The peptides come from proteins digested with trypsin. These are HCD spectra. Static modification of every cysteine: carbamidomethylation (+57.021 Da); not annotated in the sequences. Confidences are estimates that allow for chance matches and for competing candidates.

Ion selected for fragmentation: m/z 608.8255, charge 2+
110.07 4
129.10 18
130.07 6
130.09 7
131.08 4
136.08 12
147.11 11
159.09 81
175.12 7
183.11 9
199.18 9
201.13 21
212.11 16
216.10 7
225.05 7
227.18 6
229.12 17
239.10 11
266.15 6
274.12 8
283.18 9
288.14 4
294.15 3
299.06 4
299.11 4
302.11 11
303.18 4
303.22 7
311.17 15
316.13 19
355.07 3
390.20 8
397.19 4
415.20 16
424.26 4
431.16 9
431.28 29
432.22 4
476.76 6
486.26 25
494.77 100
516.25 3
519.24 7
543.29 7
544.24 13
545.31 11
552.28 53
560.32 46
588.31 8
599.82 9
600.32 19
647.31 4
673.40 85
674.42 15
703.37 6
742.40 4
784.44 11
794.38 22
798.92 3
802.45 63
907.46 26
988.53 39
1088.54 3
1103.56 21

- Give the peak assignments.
  147.11 is y1 +K | 303.22 is y2 +R | 431.28 is y3 +Q | 560.32 is y4 +E | 673.40 is y5 +L | 802.45 is y6 +E | 988.53 is y7 +W | 494.77 is y7^2+ | 1103.56 is y8 +D | 552.28 is y8^2+ | 229.12 is b2 +LD | 415.20 is b3 +W | 544.24 is b4 +E | 129.10 is y1-18 | 130.09 is y1-17 | 543.29 is y4-17 | 784.44 is y6-18 | 486.26 is y7-17^2+ | 397.19 is b3-18 | 201.13 is a2 | 516.25 is a4 | 599.82 is p-18^2+ | 274.12 is int DW-28 | 288.14 is int WE-28 | 302.11 is int DW | 316.13 is int WE | 431.16 is int DWE | 159.09 is imm W

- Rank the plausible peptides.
  LDWELEQRK
Confidence: near certain
Also possible: -

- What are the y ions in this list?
  y1, y2, y3, y4, y5, y6, y7 and y8.

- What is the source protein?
  THO complex subunit 5 (THOC5, Q13769), residues 191 to 199.

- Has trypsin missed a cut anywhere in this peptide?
  1; cleavage was missed after R8.